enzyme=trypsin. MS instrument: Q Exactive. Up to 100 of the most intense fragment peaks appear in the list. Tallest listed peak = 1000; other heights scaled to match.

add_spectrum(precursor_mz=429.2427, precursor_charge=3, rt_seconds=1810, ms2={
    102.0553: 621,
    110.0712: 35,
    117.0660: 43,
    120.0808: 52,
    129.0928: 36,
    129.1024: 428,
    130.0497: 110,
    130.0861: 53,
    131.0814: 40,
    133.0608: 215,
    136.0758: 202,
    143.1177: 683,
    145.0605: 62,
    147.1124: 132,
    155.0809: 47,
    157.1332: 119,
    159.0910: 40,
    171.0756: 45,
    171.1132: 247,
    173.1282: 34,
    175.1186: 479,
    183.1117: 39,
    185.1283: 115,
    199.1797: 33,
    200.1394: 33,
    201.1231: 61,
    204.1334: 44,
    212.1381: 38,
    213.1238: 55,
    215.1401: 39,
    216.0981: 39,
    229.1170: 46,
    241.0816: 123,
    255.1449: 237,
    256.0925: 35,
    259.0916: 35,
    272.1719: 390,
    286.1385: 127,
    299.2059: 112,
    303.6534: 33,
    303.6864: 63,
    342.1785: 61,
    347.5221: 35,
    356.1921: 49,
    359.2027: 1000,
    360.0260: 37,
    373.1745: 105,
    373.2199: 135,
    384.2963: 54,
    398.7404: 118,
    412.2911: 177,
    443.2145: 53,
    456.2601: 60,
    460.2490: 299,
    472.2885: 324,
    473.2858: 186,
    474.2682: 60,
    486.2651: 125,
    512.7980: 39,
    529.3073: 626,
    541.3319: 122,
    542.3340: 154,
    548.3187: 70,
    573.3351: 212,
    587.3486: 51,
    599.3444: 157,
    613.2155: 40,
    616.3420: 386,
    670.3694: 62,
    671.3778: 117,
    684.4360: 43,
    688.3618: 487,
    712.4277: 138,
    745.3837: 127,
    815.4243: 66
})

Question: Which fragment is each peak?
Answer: {"y1": 175.1186, "y2": 272.1719, "y3": 359.2027, "y4": 472.2885, "y5": 529.3073, "y6": 616.3420, "y7": 745.3837, "b3": 299.2059, "b4": 412.2911, "b5": 541.3319, "b6": 670.3694, "y2-NH3": 255.1449, "y3-NH3": 342.1785, "a4": 384.2963, "int ALEE": 443.2145, "Imm-E": 102.0553}

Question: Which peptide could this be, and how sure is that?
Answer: KVALEESGLSPR (99%)

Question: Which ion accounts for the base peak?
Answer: m/z 359.2027 is y3: the last 3 residues (SPR), charge 1+.